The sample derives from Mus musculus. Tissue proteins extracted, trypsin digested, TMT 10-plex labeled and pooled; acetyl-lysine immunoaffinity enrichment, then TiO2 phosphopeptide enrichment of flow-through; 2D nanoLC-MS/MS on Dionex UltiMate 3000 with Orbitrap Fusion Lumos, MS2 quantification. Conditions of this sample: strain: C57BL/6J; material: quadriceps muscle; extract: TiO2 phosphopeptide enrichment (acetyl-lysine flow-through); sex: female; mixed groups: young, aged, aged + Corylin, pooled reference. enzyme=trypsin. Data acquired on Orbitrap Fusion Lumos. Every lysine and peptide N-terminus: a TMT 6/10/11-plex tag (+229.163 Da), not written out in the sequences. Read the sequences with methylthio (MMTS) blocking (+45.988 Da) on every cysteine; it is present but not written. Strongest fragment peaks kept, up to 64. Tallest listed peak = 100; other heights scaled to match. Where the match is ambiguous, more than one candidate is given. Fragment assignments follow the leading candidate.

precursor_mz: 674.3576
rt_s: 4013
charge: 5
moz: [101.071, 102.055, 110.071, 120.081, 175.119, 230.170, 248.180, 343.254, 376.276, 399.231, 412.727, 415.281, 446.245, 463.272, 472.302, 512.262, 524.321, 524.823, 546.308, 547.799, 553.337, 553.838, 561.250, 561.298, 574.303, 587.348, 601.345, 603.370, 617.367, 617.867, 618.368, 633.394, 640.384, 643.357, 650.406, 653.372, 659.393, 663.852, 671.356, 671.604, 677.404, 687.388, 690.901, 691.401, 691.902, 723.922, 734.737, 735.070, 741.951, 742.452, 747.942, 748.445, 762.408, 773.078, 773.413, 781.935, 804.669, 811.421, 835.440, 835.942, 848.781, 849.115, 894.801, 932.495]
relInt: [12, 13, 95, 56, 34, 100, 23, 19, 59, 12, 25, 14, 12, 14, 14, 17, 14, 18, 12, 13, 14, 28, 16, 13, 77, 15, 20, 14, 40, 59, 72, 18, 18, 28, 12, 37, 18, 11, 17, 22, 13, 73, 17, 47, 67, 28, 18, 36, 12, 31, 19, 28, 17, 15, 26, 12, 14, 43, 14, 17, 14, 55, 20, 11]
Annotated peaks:
y1: 175.12
y20+++: 848.78
b2: 446.25
b3: 574.30
b4: 687.39
b5++: 412.73
a3: 546.31
a4: 659.39
imm. Q: 101.07
imm. E: 102.06
imm. H: 110.07
whole tag: 230.17
Peptide call: DTQLHLDDALRGQDDLKEQLAMVER
Conf.: 60%
Observed mass: 3366.752 Da